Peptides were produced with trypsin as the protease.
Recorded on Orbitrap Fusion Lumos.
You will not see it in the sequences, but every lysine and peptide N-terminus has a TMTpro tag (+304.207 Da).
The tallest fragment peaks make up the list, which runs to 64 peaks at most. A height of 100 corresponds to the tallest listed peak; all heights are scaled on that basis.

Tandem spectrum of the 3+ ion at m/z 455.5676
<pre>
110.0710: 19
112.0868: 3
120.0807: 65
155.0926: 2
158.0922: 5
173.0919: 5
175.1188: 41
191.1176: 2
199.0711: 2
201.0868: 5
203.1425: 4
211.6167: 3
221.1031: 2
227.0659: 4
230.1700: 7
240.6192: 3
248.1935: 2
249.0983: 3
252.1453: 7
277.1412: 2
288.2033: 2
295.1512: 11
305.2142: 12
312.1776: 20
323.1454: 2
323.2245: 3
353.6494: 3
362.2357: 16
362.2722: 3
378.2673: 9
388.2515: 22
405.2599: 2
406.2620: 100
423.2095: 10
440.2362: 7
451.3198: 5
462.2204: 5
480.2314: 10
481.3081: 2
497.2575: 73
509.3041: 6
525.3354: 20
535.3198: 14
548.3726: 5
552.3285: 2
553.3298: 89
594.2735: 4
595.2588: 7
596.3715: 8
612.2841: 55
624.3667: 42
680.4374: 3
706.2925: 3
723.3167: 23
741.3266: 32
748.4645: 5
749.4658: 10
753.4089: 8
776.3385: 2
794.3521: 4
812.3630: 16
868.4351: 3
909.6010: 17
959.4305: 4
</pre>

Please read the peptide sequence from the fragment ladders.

Neutral mass 1363.681 Da (precursor m/z 455.5676, 3+).

y series, C-terminal residue first, counted from water plus a proton (19.018):
y1 175.1188: +156.1010 = R
y2 312.1776: +137.0588 = H
y3 440.2362: +128.0586 = Q
y4 497.2575: +57.0213 = G
y5 612.2841: +115.0266 = D
y6 741.3266: +129.0425 = E
y7 812.3630: +71.0364 = A
y8 959.4305: +147.0675 = F
MH+ minus the last y ion: 405.26 = T with the terminal +304.21

b ladder, read from the N-terminal end, beginning with a proton (1.007):
b1 406.2620: +405.2547 = T with the terminal +304.21
b2 553.3298: +147.0678 = F
b3 624.3667: +71.0369 = A
b4 753.4089: +129.0422 = E
b5 868.4351: +115.0262 = D

Match = TFAEDGQHR, mass (calc.) = 1363.681 Da.

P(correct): 0.99
Explained peaks: [(110.0710, "immonium H"), (112.0868, "immonium R-NH3"), (120.0807, "immonium F"), (158.0922, "y1-NH3"), (173.0919, "int. AE-CO"), (175.1188, "y1"), (201.0868, "int. AE"), (240.6192, "y4-NH3++"), (295.1512, "y2-NH3"), (305.2142, "intact tag"), (312.1776, "y2"), (323.1454, "int. GQH"), (378.2673, "a1"), (406.2620, "b1"), (423.2095, "y3-NH3"), (440.2362, "y3"), (480.2314, "y4-NH3"), (497.2575, "y4"), (525.3354, "a2"), (535.3198, "b2-H2O"), (553.3298, "b2"), (594.2735, "y5-H2O"), (595.2588, "y5-NH3"), (596.3715, "a3"), (612.2841, "y5"), (624.3667, "b3"), (723.3167, "y6-H2O"), (741.3266, "y6"), (753.4089, "b4"), (794.3521, "y7-H2O"), (812.3630, "y7"), (868.4351, "b5"), (959.4305, "y8")]